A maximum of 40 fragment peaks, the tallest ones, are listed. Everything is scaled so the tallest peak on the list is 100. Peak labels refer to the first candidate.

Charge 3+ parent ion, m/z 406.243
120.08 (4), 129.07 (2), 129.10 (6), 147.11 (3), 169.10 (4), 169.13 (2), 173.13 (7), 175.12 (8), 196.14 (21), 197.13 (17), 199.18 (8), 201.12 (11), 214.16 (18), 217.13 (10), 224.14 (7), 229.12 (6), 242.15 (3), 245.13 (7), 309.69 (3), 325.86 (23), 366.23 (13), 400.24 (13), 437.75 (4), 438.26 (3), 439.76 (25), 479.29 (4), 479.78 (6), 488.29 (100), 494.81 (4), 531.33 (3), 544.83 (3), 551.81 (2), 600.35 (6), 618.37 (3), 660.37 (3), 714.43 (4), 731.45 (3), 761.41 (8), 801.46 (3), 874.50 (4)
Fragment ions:
  120.08 Imm-F
  173.13 int(LS-CO)
  175.12 y1
  201.12 int(LS)
  214.16 a2
  217.13 int(PF-CO)
  224.14 b2-H2O
  242.15 b2
  245.13 int(PF)
  309.69 y5++
  325.86 y8+++
  366.23 y6++
  400.24 parent-H2O+++
  439.76 y7++
  479.29 y8-H2O++
  479.78 y8-NH3++
  488.29 y8++
  544.83 y9++
  618.37 y5
  714.43 y6-NH3
  731.45 y6
Putative peptide: QLPFLSSLRR
Assignment confidence: 0.99
PTMs: none
Elemental formula: C55H93N17O14
Share of listed intensity explained: 71%
Bond coverage: 6 of 9
Protein's organism: Mus musculus
Measured neutral mass: 1215.707 Da
Residues the ladder does not order: S6-R9

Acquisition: Source species: Mus musculus. Conditions of this sample: material: chromatoid body from testis; genotype: control (Smg6 floxed, Ngn3-Cre negative); extract: DDX4 immunoprecipitation (chromatoid body isolation). Proteins were cut into peptides with trypsin. Instrument and fragmentation method: LTQ Orbitrap Elite, HCD.